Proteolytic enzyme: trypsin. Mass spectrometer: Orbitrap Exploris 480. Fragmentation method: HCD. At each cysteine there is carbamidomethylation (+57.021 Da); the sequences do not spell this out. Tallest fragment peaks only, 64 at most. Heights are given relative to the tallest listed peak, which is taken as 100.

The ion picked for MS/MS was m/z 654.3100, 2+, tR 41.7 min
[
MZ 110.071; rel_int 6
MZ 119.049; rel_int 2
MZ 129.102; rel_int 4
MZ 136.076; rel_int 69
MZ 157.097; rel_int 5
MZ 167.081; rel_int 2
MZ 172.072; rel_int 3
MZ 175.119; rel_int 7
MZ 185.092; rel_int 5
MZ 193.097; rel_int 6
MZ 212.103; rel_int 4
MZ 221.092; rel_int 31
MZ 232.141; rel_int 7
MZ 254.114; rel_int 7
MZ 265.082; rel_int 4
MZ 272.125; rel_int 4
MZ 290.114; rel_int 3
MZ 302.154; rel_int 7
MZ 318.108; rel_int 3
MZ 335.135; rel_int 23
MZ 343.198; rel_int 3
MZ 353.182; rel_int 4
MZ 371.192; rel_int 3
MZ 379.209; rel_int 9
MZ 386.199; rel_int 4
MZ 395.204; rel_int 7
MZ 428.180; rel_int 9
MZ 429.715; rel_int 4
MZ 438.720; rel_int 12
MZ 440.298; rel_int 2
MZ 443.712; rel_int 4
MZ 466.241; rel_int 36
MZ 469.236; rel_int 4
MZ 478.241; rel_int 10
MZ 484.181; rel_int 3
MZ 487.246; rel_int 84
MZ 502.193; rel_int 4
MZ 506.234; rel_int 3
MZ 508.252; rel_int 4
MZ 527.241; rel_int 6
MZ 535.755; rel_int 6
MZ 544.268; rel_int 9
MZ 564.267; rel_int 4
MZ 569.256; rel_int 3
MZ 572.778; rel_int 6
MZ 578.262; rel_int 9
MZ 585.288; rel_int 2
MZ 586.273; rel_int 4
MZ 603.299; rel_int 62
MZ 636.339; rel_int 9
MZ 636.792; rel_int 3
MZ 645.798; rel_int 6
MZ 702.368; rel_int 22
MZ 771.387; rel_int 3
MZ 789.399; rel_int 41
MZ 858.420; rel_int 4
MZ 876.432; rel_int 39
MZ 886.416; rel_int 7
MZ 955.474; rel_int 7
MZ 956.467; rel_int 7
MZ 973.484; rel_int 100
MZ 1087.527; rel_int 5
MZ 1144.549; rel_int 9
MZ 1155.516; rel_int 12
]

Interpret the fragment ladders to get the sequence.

The neutral mass calculated from the precursor m/z 654.3100 and charge 2+ is 1306.605 Da.

With water plus a proton (19.018) as the starting point, the y ladder from the C-terminus reads:
y1 175.119: +156.101 = R
y2 232.141: +57.022 = G
y3 379.209: +147.068 = F
y4 466.241: +87.032 = S
y5 603.299: +137.058 = H
y6 702.368: +99.069 = V
y7 789.399: +87.031 = S
y8 876.432: +87.033 = S
y9 973.484: +97.052 = P
y10 1087.527: +114.043 = N
y11 1144.549: +57.022 = G
Delta mass, final y ion to intact peptide (MH+): 163.06 = Y

b series, read from the N-terminus, starting from a proton (1.007):
b2 221.092: +220.085 = a gap that fits G + Y (order open)
b3 335.135: +114.043 = N

It matches YGNPSSVHSFGR, which is 1306.605 Da by calculation.

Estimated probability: 99%
Ion assignments: imm(H) 110.071, imm(Y) 136.076, internal PS-CO 157.097, internal PS-H2O 167.081, internal GN 172.072, y1 175.119, internal PS 185.092, a2 193.097, internal NP 212.103, b2 221.092, y2 232.141, internal PSS-H2O 254.114, internal PSS 272.125, b3-NH3 318.108, b3 335.135, internal PSSV 371.192, y3 379.209, y7-H2O 2+ 386.199, y7 2+ 395.204, y8-H2O 2+ 429.715, y8 2+ 438.720, y4 466.241, y9-H2O 2+ 478.241, y9 2+ 487.246, b5-NH3 502.193, internal PSSVH 508.252, y10-NH3 2+ 535.755, y10 2+ 544.268, y11-NH3 2+ 564.267, y11 2+ 572.778, y5-H2O 585.288, y5-NH3 586.273, y5 603.299, p-NH3 2+ 645.798, y6 702.368, y7-H2O 771.387, y7 789.399, y8-H2O 858.420, y8 876.432, y9-H2O 955.474, y9-NH3 956.467, y9 973.484, y10 1087.527, y11 1144.549